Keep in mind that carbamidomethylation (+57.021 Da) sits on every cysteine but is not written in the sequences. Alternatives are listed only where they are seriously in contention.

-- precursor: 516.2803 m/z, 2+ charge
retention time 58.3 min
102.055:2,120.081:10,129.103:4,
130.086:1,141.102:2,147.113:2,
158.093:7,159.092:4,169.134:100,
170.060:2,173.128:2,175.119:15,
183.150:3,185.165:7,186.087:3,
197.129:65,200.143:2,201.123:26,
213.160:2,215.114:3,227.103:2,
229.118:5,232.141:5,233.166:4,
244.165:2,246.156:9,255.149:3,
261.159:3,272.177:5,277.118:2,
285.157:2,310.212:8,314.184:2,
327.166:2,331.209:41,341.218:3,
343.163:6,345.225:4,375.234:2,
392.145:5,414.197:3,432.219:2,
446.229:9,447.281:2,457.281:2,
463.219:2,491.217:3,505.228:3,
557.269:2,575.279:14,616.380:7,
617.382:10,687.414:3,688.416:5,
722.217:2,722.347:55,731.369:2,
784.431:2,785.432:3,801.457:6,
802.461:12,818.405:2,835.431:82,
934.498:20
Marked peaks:
a(2) 169.134
y(7) 835.431
b(2) 197.129
y(6) 722.347
y(3) 331.209
y(8) 934.498
y(1) 175.119
y(5) 575.279
immonium F 120.081
b(3) 310.212
internal VI-CO 185.165
y(1)-NH3 158.093
internal FED 392.145
y(2) 232.141
internal IF-CO 233.166
internal IF 261.159
y(2)-NH3 215.114
internal IFED 505.228
internal FEDV 491.217
internal VI 213.160
y(5)-H2O 557.269
y(7)-NH3 818.405
immonium E 102.055
y(3)-NH3 314.184
internal FE 277.118
b(4) 457.281
Sequence: PVIFEDVGR (very strong, 99%)
Modifications: none; Elemental formula: C47H74N12O14; Calculated monoisotopic mass: 1030.5447 Da; Explained intensity: 74%

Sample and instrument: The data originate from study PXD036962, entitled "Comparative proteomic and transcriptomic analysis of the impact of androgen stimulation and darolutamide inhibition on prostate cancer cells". The sample was obtained from Homo sapiens. Digestion of the proteins employed trypsin. Instrument = Q Exactive Plus; fragmentation = HCD.